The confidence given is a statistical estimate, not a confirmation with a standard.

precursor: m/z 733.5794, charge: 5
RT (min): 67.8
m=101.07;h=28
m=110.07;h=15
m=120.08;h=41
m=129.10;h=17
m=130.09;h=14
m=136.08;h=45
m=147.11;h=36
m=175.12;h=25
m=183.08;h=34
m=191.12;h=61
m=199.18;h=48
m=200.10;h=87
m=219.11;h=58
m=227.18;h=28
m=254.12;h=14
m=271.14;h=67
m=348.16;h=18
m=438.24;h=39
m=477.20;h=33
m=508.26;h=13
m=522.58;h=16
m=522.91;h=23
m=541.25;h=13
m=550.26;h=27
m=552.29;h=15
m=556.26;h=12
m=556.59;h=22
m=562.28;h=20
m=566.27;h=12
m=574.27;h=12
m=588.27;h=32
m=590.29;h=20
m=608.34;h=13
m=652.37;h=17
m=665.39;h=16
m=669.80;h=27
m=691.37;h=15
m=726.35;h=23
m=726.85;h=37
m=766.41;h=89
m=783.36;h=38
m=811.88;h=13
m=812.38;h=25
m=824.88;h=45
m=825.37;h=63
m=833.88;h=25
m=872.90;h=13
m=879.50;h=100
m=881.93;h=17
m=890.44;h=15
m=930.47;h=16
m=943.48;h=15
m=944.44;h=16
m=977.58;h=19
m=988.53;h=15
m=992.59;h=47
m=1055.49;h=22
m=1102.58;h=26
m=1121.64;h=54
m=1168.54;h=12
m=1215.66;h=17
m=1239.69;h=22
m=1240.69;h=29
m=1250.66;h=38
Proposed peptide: DTHADRLNDHYLNTLQSDLLLINYSHNAAVVK (90%)
PTMs: none
Elemental formula: C160H251N47O52
Calculated monoisotopic mass: 3662.8441 Da
Precursor error: +4.5 ppm
Matched intensity: 34%
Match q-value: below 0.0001
From protein: Large ribosomal subunit protein uL5m (MRPL7, P36519)
Taxon: Saccharomyces cerevisiae
Measured neutral mass: 3662.861 Da
Order not fixed by the main ion series: D1-H10, Q16-D18, Y24-V31
Interpreted peaks:
825.37,b14-NH3 2+
824.88,b14-H2O 2+
136.08,Y immonium
783.36,b13 2+
726.85,b12 2+ isotope
147.11,y1
588.27,b10 2+
101.07,Q immonium
669.80,b11 2+
1102.58,y10
833.88,b14 2+
726.35,b12 2+
522.91,b13 3+ isotope
556.59,b14 3+ isotope
1055.49,b18 2+
129.10,y1-H2O
1215.66,y11
881.93,b15-NH3 2+
522.58,b13 3+
988.53,y9
890.44,b15 2+
110.07,H immonium
130.09,y1-NH3
608.34,y11 2+
556.26,b14 3+

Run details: This sample is of Saccharomyces cerevisiae origin. Recorded for this sample: material: mitochondria; genotype: wild type; method: Orbitrap Exploris 480, DDA positive mode. The enzyme used for digestion was trypsin. The peptide ions were fragmented by HCD.